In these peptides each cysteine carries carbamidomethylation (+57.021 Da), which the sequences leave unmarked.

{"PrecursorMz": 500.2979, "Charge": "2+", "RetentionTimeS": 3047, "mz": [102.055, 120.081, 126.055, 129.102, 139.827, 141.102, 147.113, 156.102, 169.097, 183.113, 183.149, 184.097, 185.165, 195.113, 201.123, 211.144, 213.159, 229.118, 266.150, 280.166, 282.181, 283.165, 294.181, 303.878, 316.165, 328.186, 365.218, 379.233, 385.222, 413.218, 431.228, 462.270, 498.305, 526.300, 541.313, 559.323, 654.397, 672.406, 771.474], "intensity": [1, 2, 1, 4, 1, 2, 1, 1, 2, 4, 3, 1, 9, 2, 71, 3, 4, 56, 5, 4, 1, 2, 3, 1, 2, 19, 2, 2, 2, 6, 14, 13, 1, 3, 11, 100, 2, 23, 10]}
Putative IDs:
#1 DLVIPPAFK 99%
PTMs: none
Elemental formula: C49H78N10O12
Error: +1.2 ppm
Cleavages seen: 7 of 8
Interpreted peaks:
| m/z | ion |
|---|---|
| 120.08 | immonium F |
| 129.10 | y1-H2O |
| 141.10 | int PA-CO |
| 147.11 | y1 |
| 169.10 | int PA |
| 183.15 | int IP-CO |
| 185.17 | int LV-CO |
| 195.11 | int PP |
| 201.12 | a2 |
| 211.14 | int IP |
| 213.16 | int LV |
| 229.12 | b2 |
| 266.15 | int PPA |
| 280.17 | y5++ |
| 294.18 | y2 |
| 316.17 | int PAF |
| 328.19 | b3 |
| 365.22 | y3 |
| 379.23 | int IPPA |
| 413.22 | int PPAF |
| 462.27 | y4 |
| 559.32 | y5 |
| 672.41 | y6 |
| 771.47 | y7 |

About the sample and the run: The sample was sourced from Homo sapiens. Conditions of this sample: material: right atrium biopsy; clinical group: mitral valve regurgitation; fraction: 10. Enzyme: trypsin. The instrument was Q Exactive, and the fragmentation method was HCD.